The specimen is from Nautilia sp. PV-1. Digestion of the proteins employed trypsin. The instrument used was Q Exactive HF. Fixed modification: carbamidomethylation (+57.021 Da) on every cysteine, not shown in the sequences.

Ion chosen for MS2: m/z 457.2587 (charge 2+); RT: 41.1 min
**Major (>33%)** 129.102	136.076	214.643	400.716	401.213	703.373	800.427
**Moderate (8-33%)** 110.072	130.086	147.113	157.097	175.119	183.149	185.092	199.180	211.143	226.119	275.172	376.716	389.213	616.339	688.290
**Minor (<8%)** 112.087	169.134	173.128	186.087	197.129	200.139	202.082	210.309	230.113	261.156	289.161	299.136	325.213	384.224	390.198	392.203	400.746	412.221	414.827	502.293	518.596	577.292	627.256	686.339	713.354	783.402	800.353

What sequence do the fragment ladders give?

The precursor at m/z 457.2587, charge 2+, has a neutral mass of 912.503 Da.

y series, C-terminal residue first, counted from water plus a proton (19.018):
y1 147.113: +128.095 = K
y(n) 275.172: +128.059 = a mass that would fit Q, or A + G
y(n) 389.213: +114.041 = N
y(n) 502.293: +113.080 = L/I
y(n) 616.339: +114.046 = N
y(n) 703.373: +87.034 = S
y(n) 800.427: +97.054 = P
Beyond the last y ion, up to the whole peptide (MH+): 113.08 = L/I

b series (read from the N-terminus; start 1.007, a proton):
b2 211.143: +210.136 = a mass that would fit L/I + P
b4 412.221: +201.078 = a mass that would fit N + S

Combined: LPSNLN(128.059 Da)K. These steps give only the mass of each gap. L stands for leucine or isoleucine, which have the same mass.

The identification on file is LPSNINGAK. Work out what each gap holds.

128.059 = GA (calculated 128.059)
Whole peptide: calculated 912.503 Da, measured 912.503.

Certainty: confident, 99%
Annotation:
- 129.102: y1-H2O+
- 130.086: y1-NH3+
- 147.113: y1+
- 157.097: internal PS-CO
- 183.149: a2+
- 185.092: internal PS
- 200.139: y2-H2O+
- 202.082: internal SN
- 211.143: b2+
- 275.172: y3+
- 299.136: internal PSN
- 384.224: a4+
- 389.213: y4+
- 392.203: y8-NH3++
- 400.716: y8++
- 412.221: b4+
- 502.293: y5+
- 616.339: y6+
- 686.339: y7-NH3+
- 703.373: y7+
- 783.402: y8-NH3+
- 800.427: y8+